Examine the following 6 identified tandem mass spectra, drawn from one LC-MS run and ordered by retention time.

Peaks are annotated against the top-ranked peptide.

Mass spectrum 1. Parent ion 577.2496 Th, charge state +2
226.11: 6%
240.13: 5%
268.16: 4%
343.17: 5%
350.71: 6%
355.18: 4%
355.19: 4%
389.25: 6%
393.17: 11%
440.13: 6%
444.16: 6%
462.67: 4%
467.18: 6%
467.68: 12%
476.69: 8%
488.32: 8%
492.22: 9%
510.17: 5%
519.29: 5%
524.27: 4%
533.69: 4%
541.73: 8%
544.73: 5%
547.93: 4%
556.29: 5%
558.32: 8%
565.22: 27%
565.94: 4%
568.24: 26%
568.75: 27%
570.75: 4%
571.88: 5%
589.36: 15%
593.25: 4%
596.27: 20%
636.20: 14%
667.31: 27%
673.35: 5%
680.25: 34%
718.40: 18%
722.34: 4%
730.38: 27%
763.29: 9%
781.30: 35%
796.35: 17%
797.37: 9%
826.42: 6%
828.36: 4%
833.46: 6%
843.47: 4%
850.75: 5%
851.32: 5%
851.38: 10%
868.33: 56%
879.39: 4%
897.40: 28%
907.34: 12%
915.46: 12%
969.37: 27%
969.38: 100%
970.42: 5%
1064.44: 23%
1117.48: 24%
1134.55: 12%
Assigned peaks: b3-H2O 268.16, b4-H2O 355.19, y3 393.17, y10²⁺ 541.73, y5 565.22, prec-H2O²⁺ 568.24, y6 680.25, y7-H2O 763.29, y7 781.30, y8 868.33, y9 969.38, y10-H2O 1064.44
Sequence: ALTSTDGDMDK
Probability: 99%
PTMs: none
Elemental formula: C45H76N12O21S
Bonds covered: 7 of 10
Observed mass: 1152.485 Da

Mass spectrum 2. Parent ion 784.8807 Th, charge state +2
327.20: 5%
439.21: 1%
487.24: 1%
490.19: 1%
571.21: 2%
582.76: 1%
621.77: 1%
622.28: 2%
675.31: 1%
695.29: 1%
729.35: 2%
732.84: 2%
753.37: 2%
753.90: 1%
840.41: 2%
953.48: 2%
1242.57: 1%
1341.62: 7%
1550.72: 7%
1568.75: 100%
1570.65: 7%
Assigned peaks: b3 327.20, y3 439.21, b4 487.24, y10²⁺ 621.77, b6 729.35, y6 753.37, y7 840.41, y8 953.48, y10 1242.57, y11 1341.62, prec 1568.75
Sequence: NLVC[Carbamidomethyl]EISGKEYEK
Probability: 90%
PTMs: carbamidomethylation on C4
Elemental formula: C67H109N17O24S
Bonds covered: 7 of 12
Observed mass: 1567.747 Da

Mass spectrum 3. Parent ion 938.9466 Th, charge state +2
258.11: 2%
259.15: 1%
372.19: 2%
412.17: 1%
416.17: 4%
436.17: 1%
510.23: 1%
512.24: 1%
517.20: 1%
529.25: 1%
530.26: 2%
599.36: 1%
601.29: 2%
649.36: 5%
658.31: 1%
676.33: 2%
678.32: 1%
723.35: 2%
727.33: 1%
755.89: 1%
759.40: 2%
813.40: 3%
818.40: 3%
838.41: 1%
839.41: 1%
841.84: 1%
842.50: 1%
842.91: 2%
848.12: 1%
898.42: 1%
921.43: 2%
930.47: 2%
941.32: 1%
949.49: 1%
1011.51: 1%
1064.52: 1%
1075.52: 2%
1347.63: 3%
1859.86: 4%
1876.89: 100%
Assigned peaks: b4 416.17, b5-NH3 512.24, b5 529.25, y9²⁺ 601.29, y5 649.36, b6-H2O 658.31, b6 676.33, b7 813.40, y6-NH3 818.40, y7 949.49, y8 1064.52, prec 1876.89
Sequence: SAQELFHDNWPIYTR
Probability: 90%
PTMs: none
Elemental formula: C86H121N23O25
Bonds covered: 6 of 14
Observed mass: 1875.879 Da

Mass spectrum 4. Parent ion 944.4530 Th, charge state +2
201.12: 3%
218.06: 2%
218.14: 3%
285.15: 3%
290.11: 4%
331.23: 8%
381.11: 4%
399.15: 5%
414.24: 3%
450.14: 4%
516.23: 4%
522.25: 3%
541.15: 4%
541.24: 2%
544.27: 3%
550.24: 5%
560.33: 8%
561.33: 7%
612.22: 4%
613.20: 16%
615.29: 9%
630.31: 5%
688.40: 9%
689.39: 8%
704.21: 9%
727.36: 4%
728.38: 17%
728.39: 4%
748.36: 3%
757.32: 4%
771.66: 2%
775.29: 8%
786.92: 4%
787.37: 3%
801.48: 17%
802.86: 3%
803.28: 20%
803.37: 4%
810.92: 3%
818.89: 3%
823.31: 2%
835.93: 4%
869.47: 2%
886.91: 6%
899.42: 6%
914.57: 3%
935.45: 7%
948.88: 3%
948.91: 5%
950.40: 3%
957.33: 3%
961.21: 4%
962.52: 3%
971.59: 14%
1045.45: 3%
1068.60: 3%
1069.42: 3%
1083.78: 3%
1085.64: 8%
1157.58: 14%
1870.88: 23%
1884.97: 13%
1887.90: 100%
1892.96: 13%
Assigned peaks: b2 218.06, y3 331.23, b4 541.15, y5 560.33, y6 688.40, b5 704.21, a6 775.29, y7 801.48, b6 803.28, y14²⁺ 835.93, y8 914.57, prec-H2O²⁺ 935.45, b8-NH3 957.33, y9 971.59, y10-NH3 1068.60, b9-H2O 1069.42, y10 1085.64, prec 1887.90
Sequence: GC[Carbamidomethyl]YC[Carbamidomethyl]YVNGLLQTQLAK
Probability: 99%
PTMs: carbamidomethylation on C2 and carbamidomethylation on C4
Elemental formula: C82H130N22O25S2
Bonds covered: 10 of 15
Observed mass: 1886.891 Da

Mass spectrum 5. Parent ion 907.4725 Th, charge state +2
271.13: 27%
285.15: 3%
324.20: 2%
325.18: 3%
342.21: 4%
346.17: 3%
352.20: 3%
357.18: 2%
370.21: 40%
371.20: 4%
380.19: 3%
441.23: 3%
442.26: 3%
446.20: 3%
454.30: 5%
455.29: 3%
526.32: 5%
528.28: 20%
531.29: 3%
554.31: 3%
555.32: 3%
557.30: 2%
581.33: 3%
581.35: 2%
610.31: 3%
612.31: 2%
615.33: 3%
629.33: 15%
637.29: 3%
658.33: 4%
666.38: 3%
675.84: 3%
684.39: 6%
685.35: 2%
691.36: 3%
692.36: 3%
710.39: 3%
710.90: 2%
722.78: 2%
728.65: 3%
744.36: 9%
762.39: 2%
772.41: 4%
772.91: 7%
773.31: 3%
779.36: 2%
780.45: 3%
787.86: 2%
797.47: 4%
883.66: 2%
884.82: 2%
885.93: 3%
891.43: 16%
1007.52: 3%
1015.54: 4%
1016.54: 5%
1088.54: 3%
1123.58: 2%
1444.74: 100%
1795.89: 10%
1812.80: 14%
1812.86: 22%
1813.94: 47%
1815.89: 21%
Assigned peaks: b3 271.13, b4-H2O 352.20, b4 370.21, y5 528.28, y6-NH3 612.31, y6 629.33, b7-NH3 692.36, y7 744.36, y14²⁺ 772.41, y14²⁺+i 772.91, y8 891.43, y10-NH3 1088.54, y13 1444.74, prec 1813.94
Sequence: GNVVPLETLFDTPGAQR
Probability: 90%
PTMs: none
Elemental formula: C80H128N22O26
Bonds covered: 6 of 16
Observed mass: 1812.930 Da

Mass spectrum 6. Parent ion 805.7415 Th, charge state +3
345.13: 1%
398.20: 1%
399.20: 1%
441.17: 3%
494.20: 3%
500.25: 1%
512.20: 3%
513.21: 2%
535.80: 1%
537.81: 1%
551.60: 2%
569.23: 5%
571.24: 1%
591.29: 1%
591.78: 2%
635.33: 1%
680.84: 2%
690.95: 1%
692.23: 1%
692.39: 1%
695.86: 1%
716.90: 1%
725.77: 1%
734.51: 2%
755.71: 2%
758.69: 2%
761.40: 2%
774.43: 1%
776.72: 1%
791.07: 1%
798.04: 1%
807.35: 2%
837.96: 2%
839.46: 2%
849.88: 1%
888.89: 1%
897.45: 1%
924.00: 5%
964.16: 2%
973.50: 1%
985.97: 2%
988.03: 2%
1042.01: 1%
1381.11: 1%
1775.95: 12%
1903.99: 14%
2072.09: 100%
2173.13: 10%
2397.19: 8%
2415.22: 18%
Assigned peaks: b4 441.17, b5-H2O 494.20, b5 512.20, b6 569.23, y12²⁺ 716.90, y6 761.40, y14²⁺ 837.96, y16²⁺ 924.00, y18²⁺ 988.03, y15 1775.95, y17 1903.99, y19 2072.09, y20 2173.13
Sequence: [Gln->pyro-Glu]-QMTPAGATEIMEIIGKDETIKR
Probability: 90%
PTMs: cyclisation to pyroglutamate on the N-terminus
Elemental formula: C103H175N27O35S2
Bonds covered: 9 of 21
Observed mass: 2414.203 Da

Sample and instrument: Protease for the digest: trypsin.